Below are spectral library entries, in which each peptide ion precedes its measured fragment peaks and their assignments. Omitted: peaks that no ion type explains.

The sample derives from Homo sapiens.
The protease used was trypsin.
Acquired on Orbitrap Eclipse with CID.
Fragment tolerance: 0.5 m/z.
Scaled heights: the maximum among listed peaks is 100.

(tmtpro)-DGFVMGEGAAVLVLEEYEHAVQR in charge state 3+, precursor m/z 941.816
456.35	14 = b6 2+ or y4-NH3
473.27	15 = y4
520.99	47 = b7 2+
549.40	59 = b8 2+
610.38	27 = y5
620.46	100 = b10 2+
624.28	13 = b3
670.00	73 = b11 2+
723.41	41 = b4
724.41	10 = b4 13C
726.54	26 = b12 2+
739.39	18 = y6
776.08	22 = b13 2+
828.56	15 = y14 2+
854.43	35 = b5
855.34	13 = b5 13C
892.63	14 = y16 2+
902.49	25 = y7
903.42	14 = y7 13C
911.51	13 = b6
1031.46	24 = y8
1032.47	14 = y8 13C
1040.56	12 = b7
1143.51	12 = y9-NH3
1160.57	46 = y9
1161.66	26 = y9 13C
1202.93	20 = y22 2+ or b20-H2O 2+
1239.54	16 = b10
1261.37	23 = b21 2+
1273.61	46 = y10
1274.64	25 = y10 13C
1325.43	21 = b22 2+
1338.74	15 = b11
1372.69	35 = y11
1373.69	17 = y11 13C
1451.77	12 = b12
1485.79	25 = y12
1486.79	17 = y12 13C
Probability correct: 99%

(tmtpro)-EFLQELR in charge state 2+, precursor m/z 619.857
271.13	5 = y2-NH3
288.19	44 = y2
434.24	17 = b1
545.23	4 = y4
553.30	3 = a2
581.28	14 = b2
582.25	3 = b2 13C
611.00	16 = prec-H2O 2+
658.32	4 = y5
694.42	19 = b3
695.44	4 = b3 13C
805.37	24 = y6
806.42	7 = y6 13C
822.41	19 = b4
823.38	5 = b4 13C
934.44	5 = b5-NH3
951.42	100 = b5
952.45	26 = b5 13C
1064.48	17 = b6
1065.46	5 = b6 13C
Probability correct: 95%

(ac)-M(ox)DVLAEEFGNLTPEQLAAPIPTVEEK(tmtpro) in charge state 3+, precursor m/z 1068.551
451.26	16 = y1
503.91	33 = y6 2+
608.91	52 = y8 2+
644.40	43 = y9 2+
709.34	15 = y3
846.38	16 = b7
913.43	49 = y14 2+
923.51	15 = b16 2+
959.10	44 = b17 2+
963.94	48 = y15 2+
985.63	13 = b18-H2O 2+
993.35	16 = b8
994.52	41 = b18 2+
1006.55	97 = y6
1007.63	31 = y6 13C
1020.77	16 = y16 2+
1032.42	27 = b9-H2O
1050.44	43 = b9
1106.44	19 = y18 2+
1216.68	100 = y8
1217.69	42 = y8 13C
1277.50	74 = b11
1278.57	31 = b11 13C
1287.76	29 = y9
1344.29	14 = y22 2+
1361.59	16 = b12-NH3
1378.55	61 = b12
1379.58	25 = b12 13C
1987.92	20 = b18
Probability correct: 99%